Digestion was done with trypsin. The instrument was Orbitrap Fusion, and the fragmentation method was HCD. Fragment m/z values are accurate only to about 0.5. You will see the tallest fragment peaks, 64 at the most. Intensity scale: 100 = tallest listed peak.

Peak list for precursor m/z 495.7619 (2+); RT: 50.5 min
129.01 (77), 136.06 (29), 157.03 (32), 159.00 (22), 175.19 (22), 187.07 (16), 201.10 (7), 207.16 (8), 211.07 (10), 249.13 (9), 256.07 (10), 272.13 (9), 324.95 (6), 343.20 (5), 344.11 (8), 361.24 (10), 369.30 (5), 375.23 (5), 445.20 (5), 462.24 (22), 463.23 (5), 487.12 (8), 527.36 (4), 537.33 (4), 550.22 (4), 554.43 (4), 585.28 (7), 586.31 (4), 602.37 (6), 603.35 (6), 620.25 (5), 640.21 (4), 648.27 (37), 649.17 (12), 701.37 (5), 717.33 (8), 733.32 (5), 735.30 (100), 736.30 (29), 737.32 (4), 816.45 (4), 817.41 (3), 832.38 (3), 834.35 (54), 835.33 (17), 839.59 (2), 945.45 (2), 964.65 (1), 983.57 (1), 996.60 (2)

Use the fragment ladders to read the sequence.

The precursor's neutral mass is 989.509 Da, given m/z 495.7619 and charge 2+.

y series, read from the C-terminus, beginning at water plus a proton (19.018):
y1 175.19: +156.17 = R
y2 361.24: +186.05 = W
y3 462.24: +101.00 = T
y4 648.27: +186.03 = W
y5 735.30: +87.03 = S
y6 834.35: +99.05 = V
From: last y ion; to: whole peptide (MH+); difference: 156.17 = a gap that could be R, or G + V

Series: b; read from: N-terminus; start: a proton (1.007):
b ion 157.03: +156.02 = a gap that could be R, or G + V
b ion 256.07: +99.04 = V

Putting the steps together: <gap 156.02>VSWTWR. This is not a full sequence.

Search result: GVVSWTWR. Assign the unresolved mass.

Gap 156.02 -> GV (156.090)
Its calculated mass is 989.508 Da, and the precursor gives 989.509.

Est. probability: 99%
Fragment assignments: a2 (129.01), b2 (157.03), W immonium (159.00), y1 (175.19), b3 (256.07), y2-NH3 (344.11), y2 (361.24), y3-NH3 (445.20), y3 (462.24), y3+i (463.23), a6 (602.37), y4 (648.27), y4+i (649.17), y5-H2O (717.33), y5 (735.30), y5+i (736.30), y6 (834.35), y6+i (835.33)